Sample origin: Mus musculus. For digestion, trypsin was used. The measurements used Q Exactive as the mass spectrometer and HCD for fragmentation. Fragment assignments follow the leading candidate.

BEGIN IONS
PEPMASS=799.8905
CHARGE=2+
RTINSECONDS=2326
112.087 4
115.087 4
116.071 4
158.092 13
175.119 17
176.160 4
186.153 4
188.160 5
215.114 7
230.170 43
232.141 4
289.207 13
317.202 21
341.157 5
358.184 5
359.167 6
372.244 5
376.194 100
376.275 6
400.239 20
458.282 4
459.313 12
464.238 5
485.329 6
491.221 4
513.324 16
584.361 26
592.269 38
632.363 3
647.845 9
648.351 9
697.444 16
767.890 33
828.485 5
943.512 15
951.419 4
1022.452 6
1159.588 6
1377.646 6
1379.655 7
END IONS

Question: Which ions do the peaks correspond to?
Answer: y4 376.194; whole tag 230.170; y6 592.269; prec-CH4SO(2+) 767.890; b4-CH4SO 584.361; b1 317.202; b2-CH4SO 400.239; y1 175.119; b3-CH4SO 513.324; b5-CH4SO 697.444; b7-CH4SO 943.512; y1-NH3 158.092; a1 289.207; y2-NH3 215.114; b9-CH4SO 1159.588; y4-NH3 359.167; y10 1022.452; y4-H2O 358.184; b6-CH4SO 828.485; b2 464.238; Imm-R-NH3 112.087; y2 232.141; y5 491.221; y9 951.419

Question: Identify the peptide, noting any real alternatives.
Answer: (tmt)-SM(ox)IALMDTDGSGR
How sure: 0.99

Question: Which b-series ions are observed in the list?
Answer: b1 and b2.

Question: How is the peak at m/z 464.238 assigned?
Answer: Peak at m/z 464.238, assigned b2: the first 2 residues (SM), charge 1+.

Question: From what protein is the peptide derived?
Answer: Calpain-3 (Capn3, Q64691), residues 699 to 711.

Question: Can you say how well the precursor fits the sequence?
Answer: The error is +1.4 ppm, given a calculated m/z of 799.8894.